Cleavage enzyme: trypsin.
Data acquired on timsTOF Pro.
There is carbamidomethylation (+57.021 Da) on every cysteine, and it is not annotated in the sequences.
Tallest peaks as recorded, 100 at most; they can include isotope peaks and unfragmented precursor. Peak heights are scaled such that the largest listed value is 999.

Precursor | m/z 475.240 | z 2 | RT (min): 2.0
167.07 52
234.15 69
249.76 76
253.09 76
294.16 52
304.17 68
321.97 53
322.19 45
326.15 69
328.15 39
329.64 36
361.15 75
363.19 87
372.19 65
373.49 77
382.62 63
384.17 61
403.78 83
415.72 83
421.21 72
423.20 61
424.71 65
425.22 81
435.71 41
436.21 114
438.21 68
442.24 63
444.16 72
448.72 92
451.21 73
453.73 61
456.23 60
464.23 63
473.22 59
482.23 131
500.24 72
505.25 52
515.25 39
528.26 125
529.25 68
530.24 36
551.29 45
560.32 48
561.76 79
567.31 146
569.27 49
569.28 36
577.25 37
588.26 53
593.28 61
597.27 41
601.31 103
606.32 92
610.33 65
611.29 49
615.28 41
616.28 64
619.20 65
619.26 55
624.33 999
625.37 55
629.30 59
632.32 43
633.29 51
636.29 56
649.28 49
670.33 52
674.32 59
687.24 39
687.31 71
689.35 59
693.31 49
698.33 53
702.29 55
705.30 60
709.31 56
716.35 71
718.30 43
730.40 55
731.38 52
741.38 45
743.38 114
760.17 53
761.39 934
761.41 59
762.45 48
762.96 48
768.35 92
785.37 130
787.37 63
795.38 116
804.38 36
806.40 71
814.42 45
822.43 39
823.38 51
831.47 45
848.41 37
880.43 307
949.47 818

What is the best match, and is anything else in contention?
TSHGVFSSK
P(correct): 99%

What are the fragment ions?
y6 = 624.33, y7 = 761.39, p = 949.47, y5 = 567.31, b5 = 482.23, b8-18 = 785.37, y7-18 = 743.38, a6 = 601.31, y6-18 = 606.32, y8-18^2 = 415.72, y4-17 = 451.21, VFSS internal = 421.21, b7 = 716.35, b3 = 326.15, GVF internal = 304.17, y7-18^2 = 372.19, y8^2 = 424.71, b5-18 = 464.23, b6 = 629.30, b7-18 = 698.33, b6-18 = 611.29, y8 = 848.41